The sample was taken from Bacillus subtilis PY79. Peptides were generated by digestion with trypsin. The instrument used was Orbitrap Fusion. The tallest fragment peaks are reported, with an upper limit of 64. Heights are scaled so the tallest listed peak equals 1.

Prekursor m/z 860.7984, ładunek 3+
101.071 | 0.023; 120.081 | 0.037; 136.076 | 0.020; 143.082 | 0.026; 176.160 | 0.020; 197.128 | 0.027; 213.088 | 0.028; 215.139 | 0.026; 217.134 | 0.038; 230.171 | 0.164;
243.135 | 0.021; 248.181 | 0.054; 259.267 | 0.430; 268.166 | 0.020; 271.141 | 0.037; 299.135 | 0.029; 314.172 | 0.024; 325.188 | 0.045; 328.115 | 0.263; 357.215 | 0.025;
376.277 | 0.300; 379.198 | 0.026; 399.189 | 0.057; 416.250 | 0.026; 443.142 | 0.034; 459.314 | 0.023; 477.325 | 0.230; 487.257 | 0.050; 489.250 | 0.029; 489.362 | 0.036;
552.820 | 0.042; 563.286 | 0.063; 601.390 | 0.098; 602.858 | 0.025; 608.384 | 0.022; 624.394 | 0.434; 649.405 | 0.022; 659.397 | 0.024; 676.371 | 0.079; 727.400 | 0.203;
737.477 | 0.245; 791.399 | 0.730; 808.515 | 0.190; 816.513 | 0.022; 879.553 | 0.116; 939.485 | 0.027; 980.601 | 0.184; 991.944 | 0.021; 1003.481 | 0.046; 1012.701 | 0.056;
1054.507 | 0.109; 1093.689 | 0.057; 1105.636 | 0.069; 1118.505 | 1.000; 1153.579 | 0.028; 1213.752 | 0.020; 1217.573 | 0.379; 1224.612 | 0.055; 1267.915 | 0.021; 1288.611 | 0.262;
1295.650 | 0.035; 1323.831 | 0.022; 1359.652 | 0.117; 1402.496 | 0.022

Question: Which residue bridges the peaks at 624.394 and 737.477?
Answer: The observed gap, 113.083, agrees with the residue mass of leucine or isoleucine (L/I), 113.084.

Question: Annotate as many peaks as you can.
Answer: 376.28 -> y1 +K[+229.1629] | 477.33 -> y2 +T | 624.39 -> y3 +F | 737.48 -> y4 +I | 808.52 -> y5 +A | 879.55 -> y6 +A | 980.60 -> y7 +T | 1093.69 -> y8 +I | 416.25 -> b1 +[+229.1629]-W | 563.29 -> b2 +M[+15.9949] | 676.37 -> b3 +L | 791.40 -> b4 +D | 1003.48 -> b6 +PD | 1118.51 -> b7 +D | 1217.57 -> b8 +V | 1288.61 -> b9 +A | 1359.65 -> b10 +A | 459.31 -> y2-H2O | 602.86 -> y9-NH3(2+) | 727.40 -> b4-CH4SO | 939.49 -> b6-CH4SO | 1054.51 -> b7-CH4SO | 1153.58 -> b8-CH4SO | 1224.61 -> b9-CH4SO | 1295.65 -> b10-CH4SO | 143.08 -> internal AA | 197.13 -> internal IT-H2O | 213.09 -> internal DP | 215.14 -> internal IT | 271.14 -> internal AAQ | 328.12 -> internal DPD | 357.22 -> internal ITAA | 443.14 -> internal DPDD | 101.07 -> Q immonium | 120.08 -> F immonium | 230.17 -> tag ion

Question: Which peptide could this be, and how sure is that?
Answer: [+229.1629]-WM[+15.9949]LDPDDVAAQITAAIFTK[+229.1629]
ID confidence: 0.99